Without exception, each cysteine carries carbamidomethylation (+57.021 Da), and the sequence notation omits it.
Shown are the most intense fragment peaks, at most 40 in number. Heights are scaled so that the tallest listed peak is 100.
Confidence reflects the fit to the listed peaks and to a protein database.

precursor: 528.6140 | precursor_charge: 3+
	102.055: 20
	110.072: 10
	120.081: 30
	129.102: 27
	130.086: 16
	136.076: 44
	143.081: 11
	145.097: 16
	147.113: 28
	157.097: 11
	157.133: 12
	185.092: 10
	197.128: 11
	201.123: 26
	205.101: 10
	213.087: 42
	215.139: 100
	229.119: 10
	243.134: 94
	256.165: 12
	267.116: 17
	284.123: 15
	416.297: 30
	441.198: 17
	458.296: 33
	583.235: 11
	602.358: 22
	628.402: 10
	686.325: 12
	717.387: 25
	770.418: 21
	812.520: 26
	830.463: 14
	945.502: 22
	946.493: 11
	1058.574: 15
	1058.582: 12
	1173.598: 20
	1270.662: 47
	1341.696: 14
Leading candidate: LEAPDIDLDADLRK
Confidence: 0.99
Close rivals: none
Mods: none; Error: -0.1 ppm; Share of listed intensity explained: 65%; Bonds covered: 10 of 13; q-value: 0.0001; Source protein: Titin isoform X1 (ttn.2, A0AC58GHF7); Protein's organism: Danio rerio; Neutral mass: 1582.820 Da
Peak labels: 102.06: immonium E, 129.10: y1-H2O, 130.09: y1-NH3, 147.11: y1, 185.09: PD-CO internal, 201.12: DI-CO internal, 213.09: PD internal, 215.14: a2, 229.12: DI internal, 243.13: b2, 284.12: APD internal, 416.30: y3, 441.20: PDID internal, 602.36: y5, 717.39: y6, 830.46: y7, 945.50: y8, 1058.58: y9, 1173.60: y10, 1270.66: y11, 1341.70: y12

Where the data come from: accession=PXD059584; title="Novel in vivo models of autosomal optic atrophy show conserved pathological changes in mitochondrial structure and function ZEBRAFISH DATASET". Sampled organism(s): Danio rerio. For digestion, trypsin was used. These spectra were measured on Q Exactive. Fragments with a clear isotope pattern were recalculated as singly charged ions.